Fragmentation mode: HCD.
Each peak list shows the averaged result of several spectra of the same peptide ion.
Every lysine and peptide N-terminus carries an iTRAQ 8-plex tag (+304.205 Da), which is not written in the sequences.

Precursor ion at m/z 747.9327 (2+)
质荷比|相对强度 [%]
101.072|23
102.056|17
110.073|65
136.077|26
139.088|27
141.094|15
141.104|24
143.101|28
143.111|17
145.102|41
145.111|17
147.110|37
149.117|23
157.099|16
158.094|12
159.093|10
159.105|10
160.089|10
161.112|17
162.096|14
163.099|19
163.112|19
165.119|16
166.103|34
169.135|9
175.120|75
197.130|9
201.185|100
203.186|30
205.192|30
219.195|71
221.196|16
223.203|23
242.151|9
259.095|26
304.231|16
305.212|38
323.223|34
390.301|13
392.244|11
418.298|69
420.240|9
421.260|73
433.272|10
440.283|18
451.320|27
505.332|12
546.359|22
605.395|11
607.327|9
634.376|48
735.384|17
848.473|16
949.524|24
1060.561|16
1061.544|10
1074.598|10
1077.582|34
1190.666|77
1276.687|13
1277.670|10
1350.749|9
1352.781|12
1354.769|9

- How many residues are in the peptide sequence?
  The peptide is 10 residues long.

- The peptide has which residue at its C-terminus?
  The residue is arginine (R).

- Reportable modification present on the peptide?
  No, there is none to report.

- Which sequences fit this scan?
  LQTLQADFVR (confident)

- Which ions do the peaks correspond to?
  101.072 → imm. Q
158.094 → y1-NH3
175.120 → y1
305.212 → cleaved tag
390.301 → a1
418.298 → b1
421.260 → y3
546.359 → b2
607.327 → y5
735.384 → y6
848.473 → y7
949.524 → y8
1060.561 → y9-NH3
1074.598 → b7
1077.582 → y9